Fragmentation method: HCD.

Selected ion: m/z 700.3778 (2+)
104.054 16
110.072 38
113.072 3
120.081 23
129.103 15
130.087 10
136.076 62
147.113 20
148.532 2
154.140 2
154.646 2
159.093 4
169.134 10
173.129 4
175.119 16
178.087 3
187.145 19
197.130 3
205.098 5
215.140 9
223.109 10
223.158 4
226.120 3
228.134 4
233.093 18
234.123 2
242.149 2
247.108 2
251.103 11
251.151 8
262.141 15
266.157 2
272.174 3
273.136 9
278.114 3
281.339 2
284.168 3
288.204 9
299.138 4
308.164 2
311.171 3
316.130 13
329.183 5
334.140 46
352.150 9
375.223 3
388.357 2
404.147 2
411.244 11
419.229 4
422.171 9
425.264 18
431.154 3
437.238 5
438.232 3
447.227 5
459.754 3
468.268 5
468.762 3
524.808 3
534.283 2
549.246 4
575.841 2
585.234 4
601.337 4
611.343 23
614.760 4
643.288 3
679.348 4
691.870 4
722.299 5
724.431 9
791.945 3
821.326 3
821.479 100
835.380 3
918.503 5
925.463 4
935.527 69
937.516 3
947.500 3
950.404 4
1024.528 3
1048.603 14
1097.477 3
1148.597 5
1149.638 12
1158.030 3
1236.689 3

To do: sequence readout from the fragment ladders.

Precursor m/z = 700.3778, charge = 2+, neutral mass = 1398.741 Da.

y series from the C-terminal end, starting value H2O + H+ (19.018):
y1 175.119: +156.101 = R
y2 288.204: +113.085 = L/I
y3 425.264: +137.060 = H
y4 611.343: +186.079 = W
y5 724.431: +113.088 = L/I
y6 821.479: +97.048 = P
y7 935.527: +114.048 = N
y8 1048.603: +113.076 = L/I
y10 1236.689: +188.086 = a gap (could be S + T, in either order)
Going from the last y ion to the whole peptide (MH+): 163.06 = Y

The b-ion series, read from the N-terminus, with a start of 1.007 (one proton):
b2 251.103: +250.096 = a gap (could be S + Y, in either order)
b3 352.150: +101.047 = T

b 251.103 plus y 1236.689 differs from the neutral mass plus two protons by 87.04 = S

Match: YSTINPLWHIR, calculated mass 1398.741 Da. The ladders do not distinguish L from I.

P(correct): 0.99
What each peak is: [(110.072, "imm. H"), (136.076, "imm. Y"), (159.093, "imm. W"), (175.119, "y1"), (187.145, "int(TI-CO)"), (197.130, "int(TI-H2O)"), (215.140, "int(TI)"), (223.109, "a2"), (223.158, "int(HI-CO)"), (228.134, "int(IN)"), (233.093, "b2-H2O"), (251.103, "b2"), (251.151, "int(HI)"), (288.204, "y2"), (311.171, "int(TIN-H2O)"), (329.183, "int(TIN)"), (334.140, "b3-H2O"), (352.150, "b3"), (411.244, "y6 2+"), (425.264, "y3"), (447.227, "b4-H2O"), (459.754, "y7-NH3 2+"), (468.268, "y7 2+"), (524.808, "y8 2+"), (534.283, "int(PLWH)"), (611.343, "y4"), (691.870, "p-NH3 2+"), (724.431, "y5"), (821.479, "y6"), (918.503, "y7-NH3"), (935.527, "y7"), (1048.603, "y8"), (1236.689, "y10")]